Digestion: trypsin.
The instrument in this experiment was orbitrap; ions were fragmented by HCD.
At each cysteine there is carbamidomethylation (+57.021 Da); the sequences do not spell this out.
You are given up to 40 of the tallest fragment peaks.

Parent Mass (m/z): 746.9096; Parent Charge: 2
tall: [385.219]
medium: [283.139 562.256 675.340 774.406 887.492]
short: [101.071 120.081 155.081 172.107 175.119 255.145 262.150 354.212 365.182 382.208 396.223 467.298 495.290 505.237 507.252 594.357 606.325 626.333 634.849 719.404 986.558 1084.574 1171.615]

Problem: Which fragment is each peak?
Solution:
  283.139 internal PGQ
  887.492 y9
  675.340 y7
  562.256 y6
  774.406 y8
  986.558 y10
  382.208 internal PGQV
  606.325 b6
  262.150 y2
  495.290 internal PGQVL
  507.252 b5
  505.237 y5
  101.071 imm Q
  175.119 y1
  396.223 internal LPGQ
  626.333 y13-NH3++
  594.357 internal PGQVLV
  634.849 y13++
  719.404 b7

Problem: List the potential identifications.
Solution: [Gln->pyro-Glu]-QLPGQVLVLGGGESR
Posterior probability: 99%

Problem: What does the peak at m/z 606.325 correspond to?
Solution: m/z 606.325, ion b6, the first 6 residues (QLPGQV), charge 1+.